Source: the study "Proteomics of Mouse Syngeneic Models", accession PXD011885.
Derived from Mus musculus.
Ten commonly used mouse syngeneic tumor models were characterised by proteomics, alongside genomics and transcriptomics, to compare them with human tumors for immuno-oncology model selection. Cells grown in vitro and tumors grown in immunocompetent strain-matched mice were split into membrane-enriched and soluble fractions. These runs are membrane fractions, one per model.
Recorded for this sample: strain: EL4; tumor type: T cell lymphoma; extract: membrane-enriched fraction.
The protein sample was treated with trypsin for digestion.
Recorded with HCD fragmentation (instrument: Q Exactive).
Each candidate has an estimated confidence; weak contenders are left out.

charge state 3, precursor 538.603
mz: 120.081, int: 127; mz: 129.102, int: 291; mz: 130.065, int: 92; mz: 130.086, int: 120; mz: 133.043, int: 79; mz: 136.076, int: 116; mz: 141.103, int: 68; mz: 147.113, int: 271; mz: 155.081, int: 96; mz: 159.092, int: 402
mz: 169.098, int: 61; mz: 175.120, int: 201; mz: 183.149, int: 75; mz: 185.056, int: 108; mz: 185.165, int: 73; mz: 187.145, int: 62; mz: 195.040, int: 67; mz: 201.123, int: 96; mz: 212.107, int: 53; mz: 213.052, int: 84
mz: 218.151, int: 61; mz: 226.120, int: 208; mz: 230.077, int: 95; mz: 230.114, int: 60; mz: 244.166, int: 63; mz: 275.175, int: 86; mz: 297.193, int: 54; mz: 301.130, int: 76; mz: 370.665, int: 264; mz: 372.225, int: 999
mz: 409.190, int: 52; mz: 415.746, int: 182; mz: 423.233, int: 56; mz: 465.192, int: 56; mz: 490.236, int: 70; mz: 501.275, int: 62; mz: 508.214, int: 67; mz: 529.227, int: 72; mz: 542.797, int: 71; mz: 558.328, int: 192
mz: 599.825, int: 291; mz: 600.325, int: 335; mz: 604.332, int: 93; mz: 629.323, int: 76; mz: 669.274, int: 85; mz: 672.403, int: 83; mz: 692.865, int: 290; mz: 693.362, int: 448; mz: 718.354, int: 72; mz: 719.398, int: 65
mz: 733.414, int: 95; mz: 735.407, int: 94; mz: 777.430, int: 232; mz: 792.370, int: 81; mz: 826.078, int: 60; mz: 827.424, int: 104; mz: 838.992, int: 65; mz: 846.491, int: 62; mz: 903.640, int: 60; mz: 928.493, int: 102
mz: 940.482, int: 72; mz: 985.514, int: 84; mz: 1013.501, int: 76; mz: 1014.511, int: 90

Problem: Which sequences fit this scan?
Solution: DNWNRPIC[Carbamidomethyl]SVPGAK
Probability correct: 0.99
Competing matches: -

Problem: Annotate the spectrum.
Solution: y_4+ at 372.225, y_12++ 13C at 693.362, imm W at 159.092, y_11++ 13C at 600.325, y_1-H2O+ at 129.102, y_11++ at 599.825, y_12++ at 692.865, y_1+ at 147.113, internal PGA at 226.120, y_6+ at 558.328, y_1-NH3+ at 130.086, y_9+ at 928.493, y_2-NH3+ at 201.123, b_2+ at 230.077, y_3+ at 275.175, b_5-NH3+ at 669.274, b_2-NH3+ at 213.052, imm C(cam) at 133.043, y_7+ at 718.354, y_10++ at 542.797, y_2+ at 218.151

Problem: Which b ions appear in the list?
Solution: b2.

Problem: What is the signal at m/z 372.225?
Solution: Ion y_4+ is the peak at m/z 372.225: the last 4 residues (PGAK), charge 1+.